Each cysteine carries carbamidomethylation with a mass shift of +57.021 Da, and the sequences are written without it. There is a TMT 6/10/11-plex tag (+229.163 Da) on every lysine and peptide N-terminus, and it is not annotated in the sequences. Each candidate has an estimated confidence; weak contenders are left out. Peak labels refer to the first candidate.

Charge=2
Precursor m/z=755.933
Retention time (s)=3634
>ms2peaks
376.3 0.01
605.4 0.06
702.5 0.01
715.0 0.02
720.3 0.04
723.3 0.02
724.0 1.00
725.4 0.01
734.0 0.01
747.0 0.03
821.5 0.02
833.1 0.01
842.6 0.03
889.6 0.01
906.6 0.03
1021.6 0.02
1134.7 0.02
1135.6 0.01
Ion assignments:
| m/z | ion |
|---|---|
| 376.3 | y1 |
| 605.4 | y3 |
| 1021.6 | y7 |
| 906.6 | b6 |
| 702.5 | y4-H2O |
| 747.0 | parent-H2O++ |
Suggested sequence: M[+15.9949]ISLTDTQK
ID confidence: very likely
PTMs: oxidation on M1
Monoisotopic mass: 1509.8478 Da
Backbone bonds with an ion: 3 of 8
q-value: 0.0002
Taxon: Homo sapiens
Precursor neutral mass: 1509.851 Da
Stretches of unproven order: M1-I2, S3-D6, T7-Q8

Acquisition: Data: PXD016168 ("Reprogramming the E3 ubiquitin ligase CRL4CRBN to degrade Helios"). The sample originates from Homo sapiens. The sample: run type: fraction series; strain: Jurkat; material: cells; health: T-cell acute lymphoblastic leukemia cell line; time: 4 hours; tmt channels: vehicle (DMSO) x3, ALV1 1 µM, ALV2 1 µM; fraction: 15. Digest: trypsin. The spectra come from Orbitrap Fusion Lumos, and fragmentation was by CID. The fragment scans are low resolution (about ±0.5 m/z).